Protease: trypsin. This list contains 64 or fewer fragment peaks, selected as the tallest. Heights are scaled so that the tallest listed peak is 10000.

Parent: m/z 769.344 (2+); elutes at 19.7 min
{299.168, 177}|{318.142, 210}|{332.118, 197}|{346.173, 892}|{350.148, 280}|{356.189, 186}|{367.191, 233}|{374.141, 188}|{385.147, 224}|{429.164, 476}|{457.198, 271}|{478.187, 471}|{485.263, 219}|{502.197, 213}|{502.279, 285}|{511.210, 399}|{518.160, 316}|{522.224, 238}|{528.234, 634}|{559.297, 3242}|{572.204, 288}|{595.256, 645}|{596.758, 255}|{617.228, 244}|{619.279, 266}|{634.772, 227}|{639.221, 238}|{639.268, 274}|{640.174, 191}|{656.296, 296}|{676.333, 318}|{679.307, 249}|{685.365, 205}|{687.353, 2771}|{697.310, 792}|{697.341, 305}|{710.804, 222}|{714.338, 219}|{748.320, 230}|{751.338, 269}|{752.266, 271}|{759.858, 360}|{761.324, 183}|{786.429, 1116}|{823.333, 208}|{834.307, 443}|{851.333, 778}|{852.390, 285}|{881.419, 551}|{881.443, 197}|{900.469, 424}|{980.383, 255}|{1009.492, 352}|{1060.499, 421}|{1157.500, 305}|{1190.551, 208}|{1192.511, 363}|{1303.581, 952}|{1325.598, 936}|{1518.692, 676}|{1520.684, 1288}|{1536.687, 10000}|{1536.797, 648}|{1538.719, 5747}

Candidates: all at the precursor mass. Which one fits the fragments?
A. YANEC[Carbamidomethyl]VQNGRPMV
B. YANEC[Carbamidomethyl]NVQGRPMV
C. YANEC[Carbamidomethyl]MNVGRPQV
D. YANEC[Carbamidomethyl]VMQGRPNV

B (YANEC[Carbamidomethyl]NVQGRPMV).

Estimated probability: 0.99
Ions assigned:
y3: 346.173
y4: 502.279
y5: 559.297
y6: 687.353
y7: 786.429
y8: 900.469
y9: 1060.499
y11: 1303.581
b4: 478.187
b6: 752.266
b7: 851.333
b10: 1192.511
b10 2+: 596.758
b12 2+: 710.804
y12-NH3 2+: 679.307
b3-NH3: 332.118
b7-NH3: 834.307
a7: 823.333
NEC[Carbamidomethyl]N internal: 518.160